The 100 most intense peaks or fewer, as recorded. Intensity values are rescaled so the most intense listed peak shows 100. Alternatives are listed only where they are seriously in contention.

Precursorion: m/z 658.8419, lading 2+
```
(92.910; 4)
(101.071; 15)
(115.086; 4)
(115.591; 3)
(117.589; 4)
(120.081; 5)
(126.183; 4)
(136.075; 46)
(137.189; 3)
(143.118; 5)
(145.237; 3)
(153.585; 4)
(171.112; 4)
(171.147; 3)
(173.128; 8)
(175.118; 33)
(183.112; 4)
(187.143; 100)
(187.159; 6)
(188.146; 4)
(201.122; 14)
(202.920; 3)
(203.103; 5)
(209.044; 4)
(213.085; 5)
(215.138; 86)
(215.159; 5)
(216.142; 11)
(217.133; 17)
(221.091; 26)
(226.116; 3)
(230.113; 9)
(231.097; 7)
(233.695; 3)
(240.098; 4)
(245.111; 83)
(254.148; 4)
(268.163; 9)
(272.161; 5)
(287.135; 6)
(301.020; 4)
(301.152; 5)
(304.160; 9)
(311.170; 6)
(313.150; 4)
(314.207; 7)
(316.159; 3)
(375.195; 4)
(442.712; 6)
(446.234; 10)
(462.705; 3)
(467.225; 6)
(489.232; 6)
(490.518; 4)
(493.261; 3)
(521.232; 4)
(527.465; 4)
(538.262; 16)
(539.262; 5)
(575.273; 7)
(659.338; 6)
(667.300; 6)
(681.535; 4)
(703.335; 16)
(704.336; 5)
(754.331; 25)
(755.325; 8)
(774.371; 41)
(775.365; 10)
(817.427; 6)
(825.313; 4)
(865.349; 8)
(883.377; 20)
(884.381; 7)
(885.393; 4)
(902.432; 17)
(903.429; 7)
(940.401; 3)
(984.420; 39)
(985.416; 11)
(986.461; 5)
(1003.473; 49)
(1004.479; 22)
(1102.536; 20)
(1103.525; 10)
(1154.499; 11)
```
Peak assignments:
- 175.118: y1 +R
- 304.160: y2 +E
- 375.195: y3 +A
- 446.234: y4 +A
- 575.273: y5 +E
- 703.335: y6 +Q
- 774.371: y7 +A
- 902.432: y8 +Q
- 1003.473: y9 +T
- 1102.536: y10 +V
- 215.138: b2 +TL
- 314.207: b3 +V
- 287.135: y2-NH3
- 442.712: y8-H2O++
- 187.143: a2
- 173.128: internal-VT-CO
- 183.112: internal-VT-H2O
- 201.122: internal-VT
- 230.113: internal-TQ
- 301.152: internal-TQA
- 101.071: immonium Q
- 188.146: a2 isotope
- 216.142: b2 isotope
- 704.336: y6 isotope
- 903.429: y8 isotope
- 1004.479: y9 isotope
Call: TLVTQAQEAAER
Confidence: very high, 99%
Modified residues: none
Matched intensity: 49%
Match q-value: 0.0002
Observed mass: 1315.669 Da
Residues whose order the peaks leave open: T1-L2
Another precursor seems to contribute: YGLTESEAYER/2 at m/z 659.29, with b2 221.091, y3 467.225, y4 538.262, y5 667.300, y6 754.331, y7 883.377, y8 984.420

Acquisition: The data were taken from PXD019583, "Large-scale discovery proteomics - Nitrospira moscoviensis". Species sampled: Nitrospira moscoviensis. Sample details: run type: fraction series; strain: M-1; genome: NZ_CP011801.1; material: cells; medium: NOB mineral salts medium with nitrite; setting: membrane bioreactor, steady state; extract: soluble protein fraction, high pH reversed-phase fractionated; fraction: high pH fraction 2. Enzyme: trypsin. MS used: Q Exactive.